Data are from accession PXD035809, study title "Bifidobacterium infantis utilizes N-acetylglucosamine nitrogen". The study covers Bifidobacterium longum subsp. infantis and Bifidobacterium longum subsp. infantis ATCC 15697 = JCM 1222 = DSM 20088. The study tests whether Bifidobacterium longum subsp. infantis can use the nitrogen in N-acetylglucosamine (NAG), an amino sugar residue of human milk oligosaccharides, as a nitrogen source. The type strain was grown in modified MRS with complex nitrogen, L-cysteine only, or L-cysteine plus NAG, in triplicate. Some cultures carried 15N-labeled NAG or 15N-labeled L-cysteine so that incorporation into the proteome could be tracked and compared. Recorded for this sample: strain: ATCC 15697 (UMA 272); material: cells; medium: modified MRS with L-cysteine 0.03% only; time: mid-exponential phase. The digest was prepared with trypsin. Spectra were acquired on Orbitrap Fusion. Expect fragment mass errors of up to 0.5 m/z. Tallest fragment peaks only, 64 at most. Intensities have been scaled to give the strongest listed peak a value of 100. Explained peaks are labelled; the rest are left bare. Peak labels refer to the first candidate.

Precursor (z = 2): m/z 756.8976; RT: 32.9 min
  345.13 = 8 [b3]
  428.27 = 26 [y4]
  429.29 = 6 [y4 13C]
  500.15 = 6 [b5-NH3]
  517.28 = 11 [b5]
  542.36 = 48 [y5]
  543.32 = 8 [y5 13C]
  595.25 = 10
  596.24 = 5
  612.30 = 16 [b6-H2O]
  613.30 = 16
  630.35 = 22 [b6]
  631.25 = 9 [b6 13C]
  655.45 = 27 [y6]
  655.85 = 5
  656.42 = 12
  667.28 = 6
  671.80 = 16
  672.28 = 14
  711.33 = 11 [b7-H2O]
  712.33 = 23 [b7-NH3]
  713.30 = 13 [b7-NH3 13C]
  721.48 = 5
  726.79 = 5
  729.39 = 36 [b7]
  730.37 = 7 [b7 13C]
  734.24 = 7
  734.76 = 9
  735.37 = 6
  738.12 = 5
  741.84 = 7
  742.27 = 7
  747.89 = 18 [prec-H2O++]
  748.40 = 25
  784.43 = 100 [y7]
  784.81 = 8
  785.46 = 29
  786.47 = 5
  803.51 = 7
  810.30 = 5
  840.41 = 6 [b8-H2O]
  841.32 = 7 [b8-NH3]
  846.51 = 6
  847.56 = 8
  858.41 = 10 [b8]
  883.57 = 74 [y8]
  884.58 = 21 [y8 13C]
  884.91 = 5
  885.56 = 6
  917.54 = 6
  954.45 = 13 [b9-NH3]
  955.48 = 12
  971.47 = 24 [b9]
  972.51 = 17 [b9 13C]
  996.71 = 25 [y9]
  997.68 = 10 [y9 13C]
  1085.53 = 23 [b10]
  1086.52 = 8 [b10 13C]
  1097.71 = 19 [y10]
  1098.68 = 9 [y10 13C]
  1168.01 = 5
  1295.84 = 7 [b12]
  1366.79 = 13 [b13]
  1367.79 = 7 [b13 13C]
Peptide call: DNDATLVEINPLAK
Estimated probability: 99%
Could also be: n/a
Modifications: none
Formula: C65H109N17O24
Error: -1.6 ppm
Explained intensity: 72%
Cleavages seen: 10 of 13
Protein's organism: Bifidobacterium longum
Residues the ladder does not order: D1-D3, P11-L12